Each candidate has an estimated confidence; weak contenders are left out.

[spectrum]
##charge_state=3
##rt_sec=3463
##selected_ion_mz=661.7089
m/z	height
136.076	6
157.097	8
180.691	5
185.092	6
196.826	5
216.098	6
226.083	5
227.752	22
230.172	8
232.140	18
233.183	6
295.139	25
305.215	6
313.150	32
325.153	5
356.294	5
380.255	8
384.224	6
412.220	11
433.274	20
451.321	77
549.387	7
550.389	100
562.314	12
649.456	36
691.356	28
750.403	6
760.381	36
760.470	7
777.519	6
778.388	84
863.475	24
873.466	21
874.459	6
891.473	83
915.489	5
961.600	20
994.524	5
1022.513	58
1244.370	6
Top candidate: (tmtpro)-QEESLMPSQVVK(tmtpro) (firm)
Molecular formula: C74[13C]14H149N17[15N]4O27S
Mass error: +2.3 ppm
Explained intensity: 84%
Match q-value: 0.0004
Source protein: EH domain-containing protein 1 (EHD1, Q9H4M9)
Stretches of unproven order: P7-S8
What each peak is:
* 451.321 = y1 +K(tmtpro)
* 550.389 = y2 +V
* 649.456 = y3 +V
* 777.519 = y4 +Q
* 961.600 = y6 +PS
* 433.274 = b1 +(tmtpro)-Q
* 562.314 = b2 +E
* 691.356 = b3 +E
* 778.388 = b4 +S
* 891.473 = b5 +L
* 1022.513 = b6 +M
* 760.381 = b4-18
* 873.466 = b5-18
* 863.475 = a5
* 994.524 = a6
* 157.097 = int PS-28
* 185.092 = int PS
* 216.098 = int SQ
* 295.139 = int PSQ-18
* 313.150 = int PSQ
* 412.220 = int PSQV
* 305.215 = whole tag

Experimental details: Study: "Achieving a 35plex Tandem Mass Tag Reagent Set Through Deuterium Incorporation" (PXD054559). The sample under study is from Homo sapiens. Conditions of this sample: material: cells. Enzymatic digestion was performed using trypsin. Fragmentation | HCD.